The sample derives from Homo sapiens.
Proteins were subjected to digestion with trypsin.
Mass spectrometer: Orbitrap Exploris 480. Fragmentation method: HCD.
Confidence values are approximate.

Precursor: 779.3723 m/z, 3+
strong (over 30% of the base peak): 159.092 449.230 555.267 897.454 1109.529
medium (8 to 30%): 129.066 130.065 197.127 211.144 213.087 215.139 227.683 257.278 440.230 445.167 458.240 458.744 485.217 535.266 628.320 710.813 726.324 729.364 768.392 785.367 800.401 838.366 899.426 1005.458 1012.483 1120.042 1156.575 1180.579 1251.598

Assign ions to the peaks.
628.320 y6
729.364 y7
800.401 y8
897.454 y9
449.230 y9(2+)
1012.483 y10
1109.529 y11
555.267 y11(2+)
1180.579 y12
1251.598 y13
445.167 b4
768.392 b7
899.426 b8
440.230 y9-18(2+)
211.144 internal PL
213.087 internal PD
159.092 immonium W

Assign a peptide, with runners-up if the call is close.
DSQNPLLMWAAPDPATGQNGPR [high, 99%]

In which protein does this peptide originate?
Dual oxidase 1 (DUOX1, Q9NRD9), residues 208 to 229 (other genes whose proteins hold it: 1).

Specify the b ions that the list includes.
b4, b7 and b8.

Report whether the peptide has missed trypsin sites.
No.